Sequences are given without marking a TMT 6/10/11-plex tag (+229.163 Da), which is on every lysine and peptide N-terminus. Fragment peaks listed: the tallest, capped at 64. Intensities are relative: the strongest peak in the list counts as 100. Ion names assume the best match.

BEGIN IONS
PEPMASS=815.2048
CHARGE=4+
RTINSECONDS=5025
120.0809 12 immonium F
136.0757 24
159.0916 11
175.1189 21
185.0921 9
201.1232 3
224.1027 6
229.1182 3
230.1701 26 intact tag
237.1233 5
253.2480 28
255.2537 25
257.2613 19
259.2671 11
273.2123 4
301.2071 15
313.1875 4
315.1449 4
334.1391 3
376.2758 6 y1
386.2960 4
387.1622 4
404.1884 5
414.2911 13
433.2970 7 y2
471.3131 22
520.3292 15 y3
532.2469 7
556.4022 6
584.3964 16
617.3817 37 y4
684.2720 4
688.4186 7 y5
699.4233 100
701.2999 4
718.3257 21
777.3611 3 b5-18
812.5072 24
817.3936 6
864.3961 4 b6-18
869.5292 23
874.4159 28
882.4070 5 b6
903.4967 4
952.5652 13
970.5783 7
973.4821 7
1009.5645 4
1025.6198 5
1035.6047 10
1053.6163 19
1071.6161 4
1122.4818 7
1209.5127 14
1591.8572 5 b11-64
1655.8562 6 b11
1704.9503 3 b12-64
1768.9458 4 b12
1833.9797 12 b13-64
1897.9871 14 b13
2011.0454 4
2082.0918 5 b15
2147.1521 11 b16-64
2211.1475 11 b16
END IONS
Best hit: TM[+15.9949]DTTSLTSDKLELAEVFLAPSGK (99%)
Modified residues: oxidation on M2
Chemical formula: C135[13C]12H244N29[15N]3O47S
Monoisotopic mass: 3256.7721 Da
Precursor error: +5.5 ppm
Intensity explained: 25%
Bonds covered: 11 of 23
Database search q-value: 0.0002

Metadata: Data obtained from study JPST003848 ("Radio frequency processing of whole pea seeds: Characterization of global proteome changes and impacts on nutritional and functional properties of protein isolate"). Derived from Lathyrus oleraceus subsp. oleraceus. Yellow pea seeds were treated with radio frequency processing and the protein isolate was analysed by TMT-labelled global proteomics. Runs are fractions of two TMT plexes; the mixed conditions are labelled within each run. Recorded for this sample: material: seed protein isolate. Protease for the digest: trypsin. Run on Q Exactive.